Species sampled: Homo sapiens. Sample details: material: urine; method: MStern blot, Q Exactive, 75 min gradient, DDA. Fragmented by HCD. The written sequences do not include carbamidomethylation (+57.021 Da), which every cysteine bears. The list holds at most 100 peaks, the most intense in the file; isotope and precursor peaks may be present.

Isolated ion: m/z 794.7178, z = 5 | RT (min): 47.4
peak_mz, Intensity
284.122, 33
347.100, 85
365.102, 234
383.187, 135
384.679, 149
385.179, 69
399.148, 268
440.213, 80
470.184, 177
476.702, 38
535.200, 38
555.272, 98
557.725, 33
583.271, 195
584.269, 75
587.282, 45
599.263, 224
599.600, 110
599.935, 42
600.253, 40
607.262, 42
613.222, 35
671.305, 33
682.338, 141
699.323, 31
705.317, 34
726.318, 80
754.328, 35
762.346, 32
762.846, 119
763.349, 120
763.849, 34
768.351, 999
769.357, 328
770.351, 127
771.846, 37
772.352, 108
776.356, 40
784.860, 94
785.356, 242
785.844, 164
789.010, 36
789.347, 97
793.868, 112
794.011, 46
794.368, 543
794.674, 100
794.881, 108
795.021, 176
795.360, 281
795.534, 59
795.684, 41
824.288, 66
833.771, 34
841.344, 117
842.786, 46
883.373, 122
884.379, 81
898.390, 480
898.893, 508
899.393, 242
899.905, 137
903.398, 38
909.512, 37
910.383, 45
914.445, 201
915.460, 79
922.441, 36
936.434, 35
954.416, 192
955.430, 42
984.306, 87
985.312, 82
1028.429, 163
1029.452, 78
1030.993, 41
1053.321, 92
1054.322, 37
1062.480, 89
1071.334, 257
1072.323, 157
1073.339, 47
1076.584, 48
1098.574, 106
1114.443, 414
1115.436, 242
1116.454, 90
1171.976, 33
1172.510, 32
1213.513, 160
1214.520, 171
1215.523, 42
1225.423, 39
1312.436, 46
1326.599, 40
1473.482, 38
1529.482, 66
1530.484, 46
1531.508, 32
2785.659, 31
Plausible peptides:
- [Carbamyl]-DGWHCECSPGSCGPGLDCVPEGDALVCADPCQAHR: 0.90
Mods: carbamylation on the N-terminus; Formula: C158H237N51O58S6; Monoisotopic mass: 3968.5488 Da; Mass error: +1.0 ppm; Share of listed intensity explained: 48%; Cleavages seen: 10 of 34; Protein: Uromodulin (UMOD, P07911); Position in protein: 144-178; Organism: Homo sapiens; Measured neutral mass: 3968.553 Da; Order not fixed by the main ion series: D1-V19, P20-E21, G22-D23, C31-R35
Interpreted peaks:
671.305  y(5)+
768.351  y(6)+
384.679  y(6)++
883.373  y(7)+
954.416  y(8)+
1114.443  y(9)+
557.725  y(9)++
1213.513  y(10)+
607.262  y(10)++
1326.599  y(11)+
699.323  y(12)++
785.356  y(14)++
898.390  y(16)++
599.263  y(16)+++
841.344  y(15)-NH3++
284.122  internal-PEG
347.100  internal-CAD
399.148  internal-PEGD
470.184  internal-PEGDA
583.271  internal-PEGDAL
385.179  y(6)++ isotope
584.269  internal-PEGDAL isotope
599.600  y(16)+++ isotope
599.935  y(16)+++ 2nd isotope
769.357  y(6)+ isotope
884.379  y(7)+ isotope
898.893  y(16)++ isotope
899.393  y(16)++ 2nd isotope
1214.520  y(10)+ isotope
1215.523  y(10)+ 2nd isotope